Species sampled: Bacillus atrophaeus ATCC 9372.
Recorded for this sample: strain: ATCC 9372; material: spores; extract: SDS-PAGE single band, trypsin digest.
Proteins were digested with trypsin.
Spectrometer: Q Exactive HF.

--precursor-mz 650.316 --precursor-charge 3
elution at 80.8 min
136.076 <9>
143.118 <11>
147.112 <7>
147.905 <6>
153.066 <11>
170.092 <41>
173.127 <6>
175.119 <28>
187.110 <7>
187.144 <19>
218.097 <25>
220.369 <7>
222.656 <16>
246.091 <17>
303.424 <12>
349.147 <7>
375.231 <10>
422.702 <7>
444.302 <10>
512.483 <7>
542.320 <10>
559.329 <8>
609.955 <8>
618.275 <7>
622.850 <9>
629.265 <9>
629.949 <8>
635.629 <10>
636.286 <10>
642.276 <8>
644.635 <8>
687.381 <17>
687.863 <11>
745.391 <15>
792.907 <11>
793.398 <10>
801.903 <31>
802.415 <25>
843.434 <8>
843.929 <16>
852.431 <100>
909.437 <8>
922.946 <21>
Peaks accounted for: 175.119 -> y1+, 218.097 -> a2+, 222.656 -> y3++, 246.091 -> b2+, 444.302 -> y3+, 559.329 -> y4+, 622.850 -> y10++, 644.635 -> p-NH3+++, 687.381 -> y11++, 792.907 -> y13-H2O++, 793.398 -> y13-NH3++, 801.903 -> y13++, 843.434 -> y14-H2O++, 843.929 -> y14-NH3++, 852.431 -> y14++, 909.437 -> y15-NH3++
Best hit: NMTNDELEKLSDDIRR
Conf.: 0.90
Mods: none; Measured neutral mass: 1947.926 Da; Order taken from the database: N1-M2, N4-D5, L7-D12, I14-R15